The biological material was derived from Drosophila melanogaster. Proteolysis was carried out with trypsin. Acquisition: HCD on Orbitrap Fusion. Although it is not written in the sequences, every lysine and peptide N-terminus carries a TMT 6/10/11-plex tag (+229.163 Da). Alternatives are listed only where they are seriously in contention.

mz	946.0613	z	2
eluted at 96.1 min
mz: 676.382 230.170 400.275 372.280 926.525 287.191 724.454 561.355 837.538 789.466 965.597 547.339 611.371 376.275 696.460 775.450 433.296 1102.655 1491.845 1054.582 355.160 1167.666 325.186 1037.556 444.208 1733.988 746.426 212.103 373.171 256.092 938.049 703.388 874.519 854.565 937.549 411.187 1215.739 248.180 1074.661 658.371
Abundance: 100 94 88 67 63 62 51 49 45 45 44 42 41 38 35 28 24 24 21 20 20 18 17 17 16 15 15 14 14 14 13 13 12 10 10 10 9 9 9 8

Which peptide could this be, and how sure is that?
GLPNLLQHIENGK - 0.99

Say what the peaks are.
y_1 +K (376.28), y_2 +G (433.30), y_3 +N (547.34), y_4 +E (676.38), y_5 +I (789.47), y_6 +H (926.53), y_7 +Q (1054.58), y_8 +L (1167.67), y_11 +PNL (1491.85), y_11++ (746.43), b_1 +G (287.19), b_2 +L (400.28), b_4 +PN (611.37), b_5 +L (724.45), b_6 +L (837.54), b_7 +Q (965.60), b_8 +H (1102.66), b_9 +I (1215.74), y_4-H2O (658.37), y_7-NH3 (1037.56), a_2 (372.28), a_5 (696.46), a_8 (1074.66), precursor-NH3++ (937.55), PN internal (212.10), LPN internal (325.19), PNLLQH internal (703.39), tag ion (230.17), precursor-NH3++ M+1 (938.05)

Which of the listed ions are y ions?
y1, y2, y3, y4, y5, y6, y7, y8 and y11.